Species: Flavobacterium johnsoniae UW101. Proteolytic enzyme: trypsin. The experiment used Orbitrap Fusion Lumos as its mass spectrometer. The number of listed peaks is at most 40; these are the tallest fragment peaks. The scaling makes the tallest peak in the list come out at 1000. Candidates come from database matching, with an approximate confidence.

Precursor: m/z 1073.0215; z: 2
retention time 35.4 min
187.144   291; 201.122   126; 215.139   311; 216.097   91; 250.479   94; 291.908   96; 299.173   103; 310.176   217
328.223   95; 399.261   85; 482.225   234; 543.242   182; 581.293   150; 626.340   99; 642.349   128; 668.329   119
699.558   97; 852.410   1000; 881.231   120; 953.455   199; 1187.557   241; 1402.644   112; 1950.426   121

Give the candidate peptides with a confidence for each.
TLLANETSQSFTPSSVGDYK 99%

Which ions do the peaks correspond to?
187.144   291 a2; 201.122   126 unknown; 215.139   311 b2; 216.097   91 int. SQ; 250.479   94 unknown; 291.908   96 unknown; 299.173   103 int. LAN; 310.176   217 y2
328.223   95 b3; 399.261   85 b4; 482.225   234 y4; 543.242   182 int. PSSVGD; 581.293   150 y5; 626.340   99 unknown; 642.349   128 b6; 668.329   119 y6
699.558   97 unknown; 852.410   1000 y8; 881.231   120 unknown; 953.455   199 y9; 1187.557   241 y11; 1402.644   112 y13; 1950.426   121 unknown